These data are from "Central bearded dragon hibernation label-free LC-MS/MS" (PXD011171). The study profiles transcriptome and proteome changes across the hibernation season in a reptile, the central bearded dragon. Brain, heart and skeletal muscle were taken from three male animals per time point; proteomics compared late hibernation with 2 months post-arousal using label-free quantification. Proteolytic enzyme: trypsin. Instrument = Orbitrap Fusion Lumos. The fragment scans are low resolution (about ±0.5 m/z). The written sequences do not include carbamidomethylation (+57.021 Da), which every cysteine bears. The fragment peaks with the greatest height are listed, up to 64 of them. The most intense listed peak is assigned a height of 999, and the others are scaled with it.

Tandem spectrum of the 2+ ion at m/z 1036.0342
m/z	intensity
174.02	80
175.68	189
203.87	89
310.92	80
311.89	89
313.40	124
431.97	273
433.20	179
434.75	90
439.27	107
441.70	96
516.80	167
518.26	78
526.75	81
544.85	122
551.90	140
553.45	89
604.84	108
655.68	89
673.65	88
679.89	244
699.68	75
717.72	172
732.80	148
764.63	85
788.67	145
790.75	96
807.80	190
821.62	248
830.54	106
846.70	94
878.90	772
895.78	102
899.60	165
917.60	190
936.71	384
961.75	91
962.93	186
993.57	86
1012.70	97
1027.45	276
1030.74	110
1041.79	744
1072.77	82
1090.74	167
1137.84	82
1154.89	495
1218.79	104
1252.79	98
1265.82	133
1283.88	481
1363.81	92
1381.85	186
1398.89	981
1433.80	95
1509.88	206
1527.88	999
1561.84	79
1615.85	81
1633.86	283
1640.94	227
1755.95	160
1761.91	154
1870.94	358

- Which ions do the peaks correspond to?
  807.80: y6+ | 1041.79: y8+ +YA | 1154.89: y9+ +L | 1283.88: y10+ +E | 1398.89: y11+ +D | 1527.88: y12+ +E | 764.63: y12++ | 1640.94: y13+ +L | 1755.95: y14+ +D | 1870.94: y15+ +D | 673.65: b6+ | 788.67: b7+ +D | 917.60: b8+ +E | 1030.74: b9+ +L | 1633.86: b14+ | 1761.91: b15+ +K | 790.75: y6-NH3+ | 1137.84: y9-NH3+ | 1265.82: y10-H2O+ | 1381.85: y11-NH3+ | 1509.88: y12-H2O+ | 899.60: b8-H2O+ | 1012.70: b9-H2O+ | 1615.85: b14-H2O+ | 878.90: y14++ or y7+ | 1027.45: precursor-H2O++

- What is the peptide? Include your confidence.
  SIDDLEDELYAQKLKYK
Estimated probability: 0.99

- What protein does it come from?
  Tropomyosin alpha-1 chain isoform X22 (TPM1, A0ABM5EYB5), residues 252 to 268.

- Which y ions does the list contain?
  y6, y8, y9, y10, y11, y12, y13, y14 and y15.

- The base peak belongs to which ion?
  That peak, m/z 1527.88, is y12+: the last 12 residues (EDELYAQKLKYK), charge 1+.